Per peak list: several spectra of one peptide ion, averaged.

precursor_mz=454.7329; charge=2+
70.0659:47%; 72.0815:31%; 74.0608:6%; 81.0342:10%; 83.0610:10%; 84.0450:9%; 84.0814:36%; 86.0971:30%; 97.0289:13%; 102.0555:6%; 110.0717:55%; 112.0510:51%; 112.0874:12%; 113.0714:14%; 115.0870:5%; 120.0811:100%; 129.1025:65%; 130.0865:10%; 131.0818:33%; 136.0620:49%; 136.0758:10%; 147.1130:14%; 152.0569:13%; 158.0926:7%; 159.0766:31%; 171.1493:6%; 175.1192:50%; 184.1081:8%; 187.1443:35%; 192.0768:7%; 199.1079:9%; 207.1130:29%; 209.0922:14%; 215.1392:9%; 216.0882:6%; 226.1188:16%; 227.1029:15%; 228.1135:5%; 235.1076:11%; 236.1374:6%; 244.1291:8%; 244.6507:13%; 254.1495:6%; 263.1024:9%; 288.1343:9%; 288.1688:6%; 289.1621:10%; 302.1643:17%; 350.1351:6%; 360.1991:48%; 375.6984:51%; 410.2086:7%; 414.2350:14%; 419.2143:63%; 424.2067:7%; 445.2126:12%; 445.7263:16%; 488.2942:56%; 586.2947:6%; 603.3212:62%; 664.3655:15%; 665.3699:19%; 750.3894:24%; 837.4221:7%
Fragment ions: 175.1192: y1; 289.1621: y2; 360.1991: y3; 488.2942: y4; 244.6507: y4^2+; 603.3212: y5; 302.1643: y5^2+; 750.3894: y6; 375.6984: y6^2+; 837.4221: y7; 419.2143: y7^2+; 159.0766: b2; 158.0926: y1-NH3; 236.1374: y4-NH3^2+; 586.2947: y5-NH3; 410.2086: y7-H2O^2+; 288.1343: b3-H2O; 131.0818: a2; 445.7263: prec-H2O^2+; 207.1130: internal-SF-CO; 235.1076: internal-SF; 244.1291: internal-DK; 263.1024: internal-FD; 350.1351: internal-SFD; 84.0814: immonium K-NH3; 112.0874: immonium R-NH3; 120.0811: immonium F
Candidates, best first: {"ASFDKANR": 0.99}
PTMs: none | Calculated mass: 907.4512 Da | Matched intensity: 52% | Backbone bonds with an ion: 7 of 7 | Protein match: 2-dehydro-3-deoxyphosphooctonate aldolase (kdsA, P0A715) | Residues: 56-63 | Organism: Escherichia coli | Order not fixed by the main ion series: none

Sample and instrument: Sample: Escherichia coli. Spectra were acquired by HCD fragmentation.